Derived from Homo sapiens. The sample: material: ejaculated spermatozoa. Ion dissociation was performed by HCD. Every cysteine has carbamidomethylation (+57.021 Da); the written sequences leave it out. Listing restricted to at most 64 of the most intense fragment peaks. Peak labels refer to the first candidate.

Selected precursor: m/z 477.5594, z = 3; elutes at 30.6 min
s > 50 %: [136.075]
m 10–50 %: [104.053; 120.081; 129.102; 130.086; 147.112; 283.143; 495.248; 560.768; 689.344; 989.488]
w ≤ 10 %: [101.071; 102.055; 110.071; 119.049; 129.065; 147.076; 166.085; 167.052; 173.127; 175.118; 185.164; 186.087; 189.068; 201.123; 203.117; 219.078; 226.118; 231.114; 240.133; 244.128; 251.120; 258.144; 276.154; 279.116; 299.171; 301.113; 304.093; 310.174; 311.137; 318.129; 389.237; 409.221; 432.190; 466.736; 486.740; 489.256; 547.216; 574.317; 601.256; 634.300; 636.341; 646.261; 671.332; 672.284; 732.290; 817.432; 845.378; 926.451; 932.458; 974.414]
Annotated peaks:
101.071 Imm-Q
102.055 Imm-E
104.053 Imm-M
120.081 Imm-F
129.102 y1-H2O
130.086 y1-NH3
136.075 Imm-Y
147.112 y1
186.087 int. GQ
189.068 int. MG
244.128 int. DK
251.120 int. FM-CO
258.144 y2-H2O
276.154 y2
279.116 int. FM
283.143 a2
299.171 int. GQL
301.113 int. DGQ
304.093 int. MGD
311.137 b2
389.237 y3
409.221 y7 2+
432.190 int. MGDK
466.736 y8 2+
486.740 y9-NH3 2+
495.248 y9 2+
560.768 y10 2+
574.317 y5
634.300 y11 2+
671.332 y6-H2O
689.344 y6
817.432 y7
932.458 y8
989.488 y9
Proposed peptide: YFMGDKDGQLEK
Reliability: secure
Formula: C63H95N15O21S; Cleavages seen: 10 of 11; From protein: A-kinase anchor protein 4 (AKAP4, Q5JQC9); Species: Homo sapiens